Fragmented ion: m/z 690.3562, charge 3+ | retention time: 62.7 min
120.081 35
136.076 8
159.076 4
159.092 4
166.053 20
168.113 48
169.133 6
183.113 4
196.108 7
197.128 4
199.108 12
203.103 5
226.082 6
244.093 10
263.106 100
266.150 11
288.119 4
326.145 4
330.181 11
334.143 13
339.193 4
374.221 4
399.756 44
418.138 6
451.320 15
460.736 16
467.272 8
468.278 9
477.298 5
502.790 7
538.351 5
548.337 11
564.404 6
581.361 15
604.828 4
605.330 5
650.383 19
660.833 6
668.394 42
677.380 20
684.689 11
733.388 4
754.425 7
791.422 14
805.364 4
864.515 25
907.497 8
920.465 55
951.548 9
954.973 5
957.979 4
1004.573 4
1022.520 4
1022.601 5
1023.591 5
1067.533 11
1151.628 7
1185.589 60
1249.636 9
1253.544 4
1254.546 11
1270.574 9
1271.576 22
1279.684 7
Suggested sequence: [TMTpro]-YLSPVSAEGAQGGTIAPM[Oxidation]
ID confidence: almost certain, 98%
Chemical formula: C84[13C]7H146N20[15N]2O30S | Calculated mass: 2068.0471 Da | Error: -0.2 ppm | Explained intensity: 34% | Bonds covered: 10 of 17 | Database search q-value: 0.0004 | Taxon: Mus musculus | Observed mass: 2068.047 Da | Termini: one end was not made by the enzyme | Order taken from the database: P4-V5, A7-E8, G9-A10, Q11-I15
Fragment assignments: 166.05 y1 | 263.11 y2 | 334.14 y3 | 468.28 b1 | 581.36 b2 | 668.39 b3 | 864.52 b5 | 951.55 b6 | 1151.63 b8 | 1279.68 b10 | 199.11 y2-64 | 650.38 b3-18 | 1004.57 b7-18 | 288.12 int SAE | 136.08 imm. Y

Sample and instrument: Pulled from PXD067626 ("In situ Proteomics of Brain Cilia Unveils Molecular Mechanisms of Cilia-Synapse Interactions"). Sample from Mus musculus. Peptides were generated by digestion with trypsin. The spectra were recorded with HCD fragmentation.